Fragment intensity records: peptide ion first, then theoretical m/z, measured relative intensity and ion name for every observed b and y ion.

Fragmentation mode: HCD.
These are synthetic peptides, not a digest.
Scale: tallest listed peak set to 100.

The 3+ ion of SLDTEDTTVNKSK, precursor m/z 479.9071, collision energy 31
147.113 41 y1
201.123 39 b2
234.145 12 y2
389.227 10 y7^2
476.283 19 y4
511.262 17 y9^2
561.786 34 y10^2
575.351 14 y5
619.299 100 y11^2
675.841 10 y12^2
676.399 8 y6
777.446 17 y7
892.473 32 y8
1021.516 12 y9

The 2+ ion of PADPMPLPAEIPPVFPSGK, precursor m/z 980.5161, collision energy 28
147.113 1 y1
169.097 2 b2
204.134 3 y2
284.124 40 b3
381.177 14 b4
388.219 48 y4
512.217 60 b5
535.287 22 y5
609.270 5 b6
619.843 13 y12^2
722.354 48 b7
724.911 19 y14^2
731.409 7 y7
790.431 4 y15^2
819.407 3 b8
828.461 100 y8
838.958 47 y16^2
890.444 4 b9
896.471 13 y17^2
941.545 10 y9
1019.487 8 b10
1070.588 6 y10
1132.571 36 b11
1141.625 4 y11
1229.623 1 b12
1238.678 78 y12
1351.762 4 y13
1425.745 5 b14
1448.815 53 y14
1572.813 10 b15
1579.855 2 y15
1676.908 5 y16

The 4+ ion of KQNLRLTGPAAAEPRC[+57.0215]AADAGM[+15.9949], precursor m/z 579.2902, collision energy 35
166.053 100 y1
223.075 51 y2
257.161 3 b2
294.112 7 y3
320.698 2 b5^2
377.240 1 b6^2
384.228 1 b11^3
409.139 1 y4
427.764 3 b7^2
456.275 6 b8^2
483.272 1 b14^3
484.288 1 b4
504.801 5 b9^2
535.306 1 b15^3
540.320 18 b10^2
575.838 20 b11^2
588.649 2 b16^3
611.357 12 b12^2
612.328 5 b17^3
636.007 5 b18^3
640.389 2 b5
674.350 48 b19^3
675.878 12 b13^2
698.029 7 b20^3
717.036 5 b21^3
753.473 1 b6
781.340 1 y16^2
854.521 1 b7
911.542 4 b8
917.989 2 b17^2
953.507 3 b18^2
964.398 1 y9
1011.021 23 b19^2
1079.632 1 b10

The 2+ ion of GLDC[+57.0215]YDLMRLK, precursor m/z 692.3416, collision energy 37
147.113 16 y1
171.113 66 b2
260.197 10 y2
286.140 31 b3
416.298 24 y3
446.170 6 b4
469.760 7 y7^2
547.338 45 y4
549.775 13 y8^2
607.289 9 y9^2
660.423 100 y5
775.449 94 y6
938.513 86 y7
1098.543 50 y8
1124.486 8 b9
1213.570 57 y9

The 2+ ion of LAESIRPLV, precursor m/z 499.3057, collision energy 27
118.086 5 y1
185.128 49 b2
314.171 8 b3
328.223 9 y3
384.224 1 b7^2
401.203 3 b4
407.245 3 y7^2
440.766 2 b8^2
442.764 1 y8^2
484.324 15 y4
597.408 12 y5
670.388 10 b6
684.440 49 y6
767.441 1 b7
813.483 100 y7
880.525 3 b8
884.520 46 y8

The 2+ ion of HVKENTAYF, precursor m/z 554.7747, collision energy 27
166.086 54 y1
237.135 26 b2
329.150 95 y2
355.185 5 b6^2
390.704 48 b7^2
436.711 12 y7^2
472.235 89 b8^2
608.315 9 b5
709.363 12 b6
780.400 100 b7
872.415 30 y7
943.463 32 b8
971.483 12 y8

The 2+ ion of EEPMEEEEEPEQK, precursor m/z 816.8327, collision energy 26
147.113 2 y1
259.092 6 b2
275.171 2 y2
356.145 1 b3
404.214 1 y3
487.186 5 b4
501.267 18 y4
616.228 4 b5
630.309 4 y5
639.264 1 y10^2
687.790 100 y11^2
745.271 3 b6
752.311 1 y12^2
759.352 5 y6
874.313 6 b7
888.395 8 y7
1003.356 1 b8
1017.437 10 y8
1132.399 2 b9
1146.480 9 y9
1229.451 1 b10
1277.520 3 y10
1374.573 7 y11

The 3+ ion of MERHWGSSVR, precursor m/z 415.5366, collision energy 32
175.119 36 y1
261.090 3 b2
274.187 5 y2
277.629 6 b4^2
346.180 1 y6^2
361.219 13 y3
370.668 5 b5^2
399.179 10 b6^2
414.709 7 y7^2
417.191 44 b3
442.695 2 b7^2
448.251 28 y4
486.211 1 b8^2
492.760 22 y8^2
505.273 100 y5
554.250 44 b4
557.281 54 y9^2
691.352 23 y6
797.351 1 b6
828.411 6 y7